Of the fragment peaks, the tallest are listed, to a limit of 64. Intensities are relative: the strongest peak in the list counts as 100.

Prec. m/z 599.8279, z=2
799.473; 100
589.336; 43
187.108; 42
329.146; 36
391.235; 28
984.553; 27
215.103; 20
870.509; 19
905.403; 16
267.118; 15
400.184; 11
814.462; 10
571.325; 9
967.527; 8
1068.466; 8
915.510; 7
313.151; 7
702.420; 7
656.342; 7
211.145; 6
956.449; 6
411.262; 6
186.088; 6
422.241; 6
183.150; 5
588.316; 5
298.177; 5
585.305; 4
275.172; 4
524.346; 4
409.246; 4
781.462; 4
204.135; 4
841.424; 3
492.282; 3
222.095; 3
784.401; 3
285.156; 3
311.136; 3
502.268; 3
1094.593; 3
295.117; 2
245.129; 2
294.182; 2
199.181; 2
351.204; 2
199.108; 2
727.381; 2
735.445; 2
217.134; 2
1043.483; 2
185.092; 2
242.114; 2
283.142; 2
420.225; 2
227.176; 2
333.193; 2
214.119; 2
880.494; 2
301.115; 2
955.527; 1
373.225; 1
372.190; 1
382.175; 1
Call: DVNAPLPTPFK (near certain)
Modifications: none; Theoretical neutral mass: 1197.6394 Da; Share of listed intensity explained: 72%; Cleavages seen: 8 of 10; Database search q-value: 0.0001; Protein: 26S proteasome regulatory subunit RPN2 (RPN2, P32565); Location: 925-935; Protein's organism: Saccharomyces cerevisiae
Annotation: 799.473 y7, 589.336 y5, 187.108 a2, 329.146 b3, 391.235 y3, 984.553 y9, 215.103 b2, 870.509 y8, 400.184 b4, 571.325 y5-H2O, 967.527 y9-NH3, 702.420 y6, 211.145 internal-PL, 186.088 internal-NA, 183.150 internal-PL-CO, 409.246 internal-PLPT, 781.462 y7-H2O, 492.282 y4, 285.156 internal-VNA, 311.136 b3-H2O, 245.129 internal-PF, 294.182 y2, 199.108 internal-PT, 217.134 internal-PF-CO, 283.142 internal-NAP, 214.119 internal-VN, 373.225 y3-H2O, 372.190 a4, 382.175 b4-H2O

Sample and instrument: Sampled organism(s): Saccharomyces cerevisiae. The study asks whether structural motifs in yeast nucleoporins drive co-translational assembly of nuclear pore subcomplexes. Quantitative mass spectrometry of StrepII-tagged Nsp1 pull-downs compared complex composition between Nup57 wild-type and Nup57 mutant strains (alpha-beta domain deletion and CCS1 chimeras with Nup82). Sample conditions: material: affinity pull-down eluate. The digesting enzyme was trypsin. The peptides were measured on Orbitrap Fusion Lumos. Processing: isotope clusters collapsed and converted to charge 1; other peaks left as measured.